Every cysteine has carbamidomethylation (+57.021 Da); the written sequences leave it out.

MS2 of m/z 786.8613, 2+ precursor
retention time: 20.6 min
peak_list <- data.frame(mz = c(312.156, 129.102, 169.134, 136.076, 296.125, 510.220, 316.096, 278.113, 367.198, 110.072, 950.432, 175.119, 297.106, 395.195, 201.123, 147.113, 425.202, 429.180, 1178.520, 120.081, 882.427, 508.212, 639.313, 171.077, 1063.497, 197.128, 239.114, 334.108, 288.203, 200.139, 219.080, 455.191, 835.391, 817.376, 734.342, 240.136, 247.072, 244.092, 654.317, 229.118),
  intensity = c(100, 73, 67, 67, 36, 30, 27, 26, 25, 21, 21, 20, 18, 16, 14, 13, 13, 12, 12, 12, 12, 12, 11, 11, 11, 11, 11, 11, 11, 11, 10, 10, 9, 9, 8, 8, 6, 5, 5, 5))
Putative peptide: [-17.0265]-QSPVDIDTHTAKYD [0.99]
Molecular formula: C68H101N17O26
Precursor mass error: -1.5 ppm
Intensity explained: 56%
Source protein: Carbonic anhydrase 2 (CA2, P00918)
Position in protein: 28-41
Observed mass: 1571.708 Da
Residues the ladder does not order: Q1-P3, H9-A11, Y13-D14
Ion assignments: 297.106 y2; 425.202 y3; 734.342 y6; 835.391 y7; 950.432 y8; 1063.497 y9; 1178.520 y10; 639.313 y11++; 296.125 b3; 395.195 b4; 510.220 b5; 817.376 y7-H2O; 278.113 b3-H2O; 171.077 a2; 367.198 a4; 312.156 int PVD; 455.191 int DTHT; 110.072 Imm-H; 136.076 Imm-Y

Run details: The origin of the sample is Homo sapiens. Sample details: run type: fraction series; material: post-mortem brain tissue; clinical group: dementia; fraction: ERLIC fraction 12. Ions fragmented via HCD.